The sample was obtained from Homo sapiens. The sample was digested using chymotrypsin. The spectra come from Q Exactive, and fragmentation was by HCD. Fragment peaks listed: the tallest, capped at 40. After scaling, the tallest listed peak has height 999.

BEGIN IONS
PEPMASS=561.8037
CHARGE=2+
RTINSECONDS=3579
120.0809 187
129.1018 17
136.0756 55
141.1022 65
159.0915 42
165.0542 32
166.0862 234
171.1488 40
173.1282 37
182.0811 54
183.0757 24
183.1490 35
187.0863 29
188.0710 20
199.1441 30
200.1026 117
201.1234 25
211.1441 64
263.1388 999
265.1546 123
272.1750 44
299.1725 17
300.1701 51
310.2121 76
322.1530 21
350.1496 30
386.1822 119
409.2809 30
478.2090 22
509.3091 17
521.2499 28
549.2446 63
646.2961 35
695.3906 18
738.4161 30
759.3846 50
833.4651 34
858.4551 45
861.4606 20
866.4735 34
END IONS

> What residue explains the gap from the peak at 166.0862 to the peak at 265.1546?
Gap 99.0684: valine (V), residue mass 99.0684.

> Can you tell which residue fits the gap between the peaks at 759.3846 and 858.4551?
The separation is 99.0705, consistent with valine (V) at residue mass 99.0684.

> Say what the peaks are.
120.0809 → Imm-F
136.0756 → Imm-Y
159.0915 → Imm-W
166.0862 → y1
183.0757 → b2-NH3
200.1026 → b2
265.1546 → y2
310.2121 → internal PIV
386.1822 → b3
409.2809 → internal PIVV
478.2090 → internal QWY
521.2499 → a4
549.2446 → b4
646.2961 → b5
759.3846 → b6
858.4551 → b7

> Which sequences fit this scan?
AQWYPIVVF - 0.99